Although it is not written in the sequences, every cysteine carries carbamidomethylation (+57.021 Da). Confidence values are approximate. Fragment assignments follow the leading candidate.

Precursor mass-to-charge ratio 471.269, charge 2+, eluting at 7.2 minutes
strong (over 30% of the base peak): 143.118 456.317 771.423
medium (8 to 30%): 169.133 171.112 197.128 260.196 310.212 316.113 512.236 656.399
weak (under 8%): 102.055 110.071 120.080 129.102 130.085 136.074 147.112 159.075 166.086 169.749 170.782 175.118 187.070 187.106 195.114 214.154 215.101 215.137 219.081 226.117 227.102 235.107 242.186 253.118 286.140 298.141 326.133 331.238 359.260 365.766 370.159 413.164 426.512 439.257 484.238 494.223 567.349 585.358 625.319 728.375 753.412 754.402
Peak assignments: 147.112 (y1 +K), 260.196 (y2 +L), 359.260 (y3 +V), 456.317 (y4 +P), 585.358 (y5 +E), 656.399 (y6 +A), 771.423 (y7 +D), 171.112 (b2 +AV), 286.140 (b3 +D), 129.102 (y1-H2O), 130.085 (y1-NH3), 242.186 (y2-H2O), 567.349 (y5-H2O), 753.412 (y7-H2O), 754.402 (y7-NH3), 143.118 (a2), 159.075 (int DA-CO), 169.133 (int PV-CO), 187.070 (int DA), 187.106 (int VD-CO), 197.128 (int PV), 215.101 (int VD), 227.102 (int EP), 298.141 (int AEP), 310.212 (int PVL), 316.113 (int DAE), 413.164 (int DAEP), 439.257 (int EPVL), 102.055 (immonium E)
Sequences that fit:
1. AVDAEPVLK - 99%
Mods: none; Molecular formula: C42H72N10O14; Intensity explained: 87%; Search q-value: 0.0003; Precursor neutral mass: 940.523 Da; Order not shown by the fragments: A1-V2

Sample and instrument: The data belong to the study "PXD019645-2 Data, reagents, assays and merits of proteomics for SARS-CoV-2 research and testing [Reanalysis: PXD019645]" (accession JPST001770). The protein sample was treated with trypsin for digestion. Tandem mass spectra were obtained on Orbitrap Fusion Lumos.